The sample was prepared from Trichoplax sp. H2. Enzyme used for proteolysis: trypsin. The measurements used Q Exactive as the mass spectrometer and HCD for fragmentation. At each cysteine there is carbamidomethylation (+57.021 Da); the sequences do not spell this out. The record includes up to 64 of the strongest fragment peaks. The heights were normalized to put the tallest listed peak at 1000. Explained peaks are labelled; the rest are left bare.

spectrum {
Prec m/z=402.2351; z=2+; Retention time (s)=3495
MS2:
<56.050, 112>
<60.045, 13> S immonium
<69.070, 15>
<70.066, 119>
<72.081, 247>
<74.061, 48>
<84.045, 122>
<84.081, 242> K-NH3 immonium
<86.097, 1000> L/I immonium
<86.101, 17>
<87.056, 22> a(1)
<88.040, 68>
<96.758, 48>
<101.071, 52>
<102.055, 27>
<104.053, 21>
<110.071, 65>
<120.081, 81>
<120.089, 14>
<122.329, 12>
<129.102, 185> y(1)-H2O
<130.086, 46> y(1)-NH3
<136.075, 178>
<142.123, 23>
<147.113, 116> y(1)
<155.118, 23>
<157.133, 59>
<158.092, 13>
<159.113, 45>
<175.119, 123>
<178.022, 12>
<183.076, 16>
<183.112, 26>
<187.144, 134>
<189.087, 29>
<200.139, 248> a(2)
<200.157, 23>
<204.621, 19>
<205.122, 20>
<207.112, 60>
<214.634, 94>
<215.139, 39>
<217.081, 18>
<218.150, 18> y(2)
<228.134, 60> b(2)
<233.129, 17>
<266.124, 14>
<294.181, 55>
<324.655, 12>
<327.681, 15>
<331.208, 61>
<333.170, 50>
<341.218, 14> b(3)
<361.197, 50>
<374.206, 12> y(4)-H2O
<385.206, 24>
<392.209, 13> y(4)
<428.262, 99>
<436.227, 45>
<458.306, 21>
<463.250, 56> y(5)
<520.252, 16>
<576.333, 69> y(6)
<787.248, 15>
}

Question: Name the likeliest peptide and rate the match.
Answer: NLLASSAK (secure, 98%)

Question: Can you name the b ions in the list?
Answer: b2 and b3.

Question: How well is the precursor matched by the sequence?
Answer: We calculate m/z 402.2347, so the error is +1.0 ppm.

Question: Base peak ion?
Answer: mz=86.097; ion=L/I immonium; description=the immonium ion of leucine or isoleucine